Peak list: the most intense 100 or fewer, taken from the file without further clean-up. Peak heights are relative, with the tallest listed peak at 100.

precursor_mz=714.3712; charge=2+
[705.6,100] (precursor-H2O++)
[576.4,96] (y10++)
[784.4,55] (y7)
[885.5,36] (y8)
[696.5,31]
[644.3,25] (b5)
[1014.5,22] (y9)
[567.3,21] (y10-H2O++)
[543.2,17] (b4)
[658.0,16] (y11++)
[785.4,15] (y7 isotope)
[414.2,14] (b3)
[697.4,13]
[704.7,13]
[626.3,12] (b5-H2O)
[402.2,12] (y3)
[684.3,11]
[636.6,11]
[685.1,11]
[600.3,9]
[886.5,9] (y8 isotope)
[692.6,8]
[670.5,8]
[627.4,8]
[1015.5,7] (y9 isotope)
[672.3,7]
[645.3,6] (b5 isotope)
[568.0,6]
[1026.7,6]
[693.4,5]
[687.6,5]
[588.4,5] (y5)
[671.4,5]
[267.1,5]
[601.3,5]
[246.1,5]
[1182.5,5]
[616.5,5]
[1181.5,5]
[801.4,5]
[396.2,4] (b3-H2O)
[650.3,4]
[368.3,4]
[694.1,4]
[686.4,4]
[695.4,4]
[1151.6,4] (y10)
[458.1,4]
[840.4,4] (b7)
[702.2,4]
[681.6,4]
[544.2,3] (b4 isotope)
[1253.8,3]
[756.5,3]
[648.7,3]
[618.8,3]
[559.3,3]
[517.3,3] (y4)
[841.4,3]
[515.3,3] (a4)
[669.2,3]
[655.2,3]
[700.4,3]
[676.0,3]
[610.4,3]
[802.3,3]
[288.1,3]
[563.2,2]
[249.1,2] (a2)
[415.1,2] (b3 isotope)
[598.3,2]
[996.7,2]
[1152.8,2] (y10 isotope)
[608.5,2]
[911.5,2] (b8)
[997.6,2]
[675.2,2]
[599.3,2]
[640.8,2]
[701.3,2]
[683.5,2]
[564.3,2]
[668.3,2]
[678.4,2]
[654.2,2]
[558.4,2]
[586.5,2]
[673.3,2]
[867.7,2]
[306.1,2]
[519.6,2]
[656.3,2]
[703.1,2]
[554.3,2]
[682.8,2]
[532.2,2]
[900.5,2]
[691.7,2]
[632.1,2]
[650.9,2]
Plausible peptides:
  IYHETPVADVQR [99%]
Formula: C63H98N18O20
Calculated monoisotopic mass: 1426.7205 Da
Precursor error: +5.2 ppm
Backbone bonds with an ion: 8 of 11
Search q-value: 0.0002
Precursor neutral mass: 1426.728 Da
Order not shown by the fragments: P6-V7, V10-R12

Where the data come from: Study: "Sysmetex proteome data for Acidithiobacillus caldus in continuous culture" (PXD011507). The sample comes from Acidithiobacillus caldus. Reference proteome of the acidophilic sulfur-oxidising bacterium Acidithiobacillus caldus grown axenically in continuous culture, part of a biomining project studying planktonic and biofilm cells of single and mixed acidophile cultures on chalcopyrite. Recorded for this sample: strain: DSM 8584; genome: GCF_000175575.2; setting: axenic continuous culture, 38 °C; medium: Mackintosh basal salt medium with 5 mM potassium tetrathionate, pH 2.0. Proteins were proteolysed with trypsin. Measured on LTQ Orbitrap Elite (CID). The fragment scans are low resolution (about ±0.5 m/z).